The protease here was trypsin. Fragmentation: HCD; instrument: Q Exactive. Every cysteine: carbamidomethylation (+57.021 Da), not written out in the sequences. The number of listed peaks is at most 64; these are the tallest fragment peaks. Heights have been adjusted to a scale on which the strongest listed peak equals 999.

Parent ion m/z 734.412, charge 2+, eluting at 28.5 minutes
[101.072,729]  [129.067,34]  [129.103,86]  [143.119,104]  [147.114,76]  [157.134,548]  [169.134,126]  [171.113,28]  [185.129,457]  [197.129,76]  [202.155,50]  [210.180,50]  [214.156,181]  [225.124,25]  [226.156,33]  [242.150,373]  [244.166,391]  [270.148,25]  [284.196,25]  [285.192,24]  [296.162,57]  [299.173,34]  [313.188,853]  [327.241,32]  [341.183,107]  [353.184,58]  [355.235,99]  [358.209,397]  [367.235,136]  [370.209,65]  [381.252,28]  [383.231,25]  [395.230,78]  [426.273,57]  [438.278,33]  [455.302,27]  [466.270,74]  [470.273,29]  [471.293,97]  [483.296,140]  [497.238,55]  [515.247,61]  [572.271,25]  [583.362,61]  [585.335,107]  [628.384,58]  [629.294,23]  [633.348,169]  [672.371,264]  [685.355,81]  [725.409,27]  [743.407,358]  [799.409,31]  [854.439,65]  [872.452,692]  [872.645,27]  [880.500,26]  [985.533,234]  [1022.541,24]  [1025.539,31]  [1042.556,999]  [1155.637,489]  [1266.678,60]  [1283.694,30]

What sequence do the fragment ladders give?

Precursor m/z = 734.412, charge = 2+, neutral mass = 1466.809 Da.

The y ions, taken from the C-terminus, build up from water plus a proton (19.018):
y1 147.114: +128.096 = K
y2 244.166: +97.052 = P
y3 358.209: +114.043 = N
y4 471.293: +113.084 = L/I
y5 585.335: +114.042 = N
y6 672.371: +87.036 = S
y7 743.407: +71.036 = A
y8 872.452: +129.045 = E
y9 985.533: +113.081 = L/I
y10 1042.556: +57.023 = G
y11 1155.637: +113.081 = L/I
y12 1283.694: +128.057 = Q
From the final y ion to the whole peptide (MH+): 184.12 = possibly A + L/I (order not shown)

b series, reading in from the N-terminus, initial value a proton (1.007):
b2 185.129: +184.122 = possibly A + L/I (order not shown)
b3 313.188: +128.059 = Q
b4 426.273: +113.085 = L/I
b5 483.296: +57.023 = G

Sequence with mass gaps: [184.122]QLGLEASNLNPK. Leu and Ile weigh the same, so both are written L.

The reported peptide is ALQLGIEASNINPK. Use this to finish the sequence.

184.122 = AL (calculated 184.121)
Peptide mass: 1466.809 Da (calculated).

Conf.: almost certain, 99%
Annotation:
101.072  imm(Q)
129.103  y1-H2O
143.119  internal-LG-CO
147.114  y1
157.134  a2
171.113  internal-LG
185.129  b2
214.156  internal-LQ-CO
226.156  y2-H2O
242.150  internal-LQ
244.166  y2
284.196  internal-LGI
285.192  a3
296.162  b3-NH3
299.173  internal-QLG
313.188  b3
341.183  y3-NH3
355.235  internal-LQL
358.209  y3
426.273  b4
455.302  a5
466.270  b5-NH3
471.293  y4
483.296  b5
585.335  y5
633.348  y12-H2O^2
672.371  y6
743.407  y7
854.439  y8-H2O
872.452  y8
985.533  y9
1025.539  y10-NH3
1042.556  y10
1155.637  y11
1266.678  y12-NH3
1283.694  y12